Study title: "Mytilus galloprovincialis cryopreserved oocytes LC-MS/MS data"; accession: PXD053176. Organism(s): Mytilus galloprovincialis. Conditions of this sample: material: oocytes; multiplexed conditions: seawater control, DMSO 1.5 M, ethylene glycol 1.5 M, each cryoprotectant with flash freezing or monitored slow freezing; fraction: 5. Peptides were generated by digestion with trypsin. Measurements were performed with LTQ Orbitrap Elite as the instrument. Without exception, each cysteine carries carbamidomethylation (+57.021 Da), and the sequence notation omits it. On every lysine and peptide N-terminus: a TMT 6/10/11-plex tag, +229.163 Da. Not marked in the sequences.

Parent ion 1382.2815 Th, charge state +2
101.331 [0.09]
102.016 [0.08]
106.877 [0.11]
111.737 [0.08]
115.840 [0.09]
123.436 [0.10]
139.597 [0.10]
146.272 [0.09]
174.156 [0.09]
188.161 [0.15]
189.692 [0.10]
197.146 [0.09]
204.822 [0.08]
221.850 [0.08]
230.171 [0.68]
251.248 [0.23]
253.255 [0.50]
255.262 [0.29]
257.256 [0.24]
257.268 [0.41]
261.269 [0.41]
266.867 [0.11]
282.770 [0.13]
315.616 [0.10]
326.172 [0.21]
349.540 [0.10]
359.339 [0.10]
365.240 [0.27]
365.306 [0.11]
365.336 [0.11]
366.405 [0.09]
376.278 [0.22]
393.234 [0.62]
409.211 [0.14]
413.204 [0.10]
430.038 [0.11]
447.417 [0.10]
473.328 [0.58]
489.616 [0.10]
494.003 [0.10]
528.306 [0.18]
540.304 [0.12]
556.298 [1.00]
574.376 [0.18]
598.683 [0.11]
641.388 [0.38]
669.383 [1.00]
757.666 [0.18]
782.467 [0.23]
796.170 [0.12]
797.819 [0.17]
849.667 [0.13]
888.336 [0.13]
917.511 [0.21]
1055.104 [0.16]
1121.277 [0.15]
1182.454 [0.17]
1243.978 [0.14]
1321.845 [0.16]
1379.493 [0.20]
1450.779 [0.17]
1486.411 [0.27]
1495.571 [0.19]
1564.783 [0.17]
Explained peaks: 376.278 y(1) | 473.328 y(2) | 574.376 y(3) | 917.511 y(6) | 393.234 b(1) | 556.298 b(2) | 669.383 b(3) | 782.467 b(4) | 365.240 a(1) | 528.306 a(2) | 641.388 a(3) | 326.172 int LPD | 413.204 int LPDS | 540.304 int PLDTL | 230.171 tag ion
Peptide: YYILPDSLPLDTLLIDDTPK, probability 0.90
Modified residues: only the fixed ones
Theoretical neutral mass: 2762.5399 Da
Precursor mass error: +3.1 ppm
Matched intensity: 44%
From protein: Small nuclear ribonucleoprotein Sm D1 (MGAL_10B054828, A0A8B6FAI5)
Location: 67-86
Taxon: Mytilus galloprovincialis
Precursor neutral mass: 2762.548 Da